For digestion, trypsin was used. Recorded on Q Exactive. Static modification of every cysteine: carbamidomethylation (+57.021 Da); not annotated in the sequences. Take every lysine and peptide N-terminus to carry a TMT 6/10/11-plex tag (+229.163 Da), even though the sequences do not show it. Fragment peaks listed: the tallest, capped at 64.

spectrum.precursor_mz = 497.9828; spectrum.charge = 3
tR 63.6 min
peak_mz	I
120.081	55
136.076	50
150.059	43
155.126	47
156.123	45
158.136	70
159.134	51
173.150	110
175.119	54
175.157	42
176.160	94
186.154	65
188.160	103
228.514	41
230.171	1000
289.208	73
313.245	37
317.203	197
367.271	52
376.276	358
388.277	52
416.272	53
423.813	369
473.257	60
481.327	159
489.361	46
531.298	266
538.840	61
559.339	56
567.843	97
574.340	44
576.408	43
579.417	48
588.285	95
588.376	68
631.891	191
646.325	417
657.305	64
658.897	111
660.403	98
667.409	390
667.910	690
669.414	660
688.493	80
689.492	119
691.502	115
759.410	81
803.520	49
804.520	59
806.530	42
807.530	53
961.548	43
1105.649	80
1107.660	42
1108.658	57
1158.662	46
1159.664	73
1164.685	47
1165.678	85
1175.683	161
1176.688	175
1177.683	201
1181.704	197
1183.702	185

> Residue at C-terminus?
That is lysine (K).

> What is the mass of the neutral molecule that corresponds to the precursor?
The m/z less the proton mass (1.00728), all multiplied by 3, is 1490.927 Da.

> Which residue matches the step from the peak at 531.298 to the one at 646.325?
The step is 115.027; aspartate (D) has residue mass 115.027 and matches it.

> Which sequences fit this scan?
{"SVDDLKK": "99%"}

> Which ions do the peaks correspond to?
{"376.276": "y1", "367.271": "y2++", "423.813": "y3++", "481.327": "y4++", "538.840": "y5++", "588.376": "y6++", "317.203": "b1", "416.272": "b2", "531.298": "b3", "646.325": "b4", "759.410": "b5", "289.208": "a1", "388.277": "a2", "230.171": "cleaved tag"}

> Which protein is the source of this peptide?
Large ribosomal subunit protein uL1A (RPL1A, P0CX43), residues 86 to 92 (other genes whose proteins hold it: 1).

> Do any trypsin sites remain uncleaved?
The chain stayed uncut after K6, which makes 1.

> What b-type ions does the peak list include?
b1, b2, b3, b4 and b5.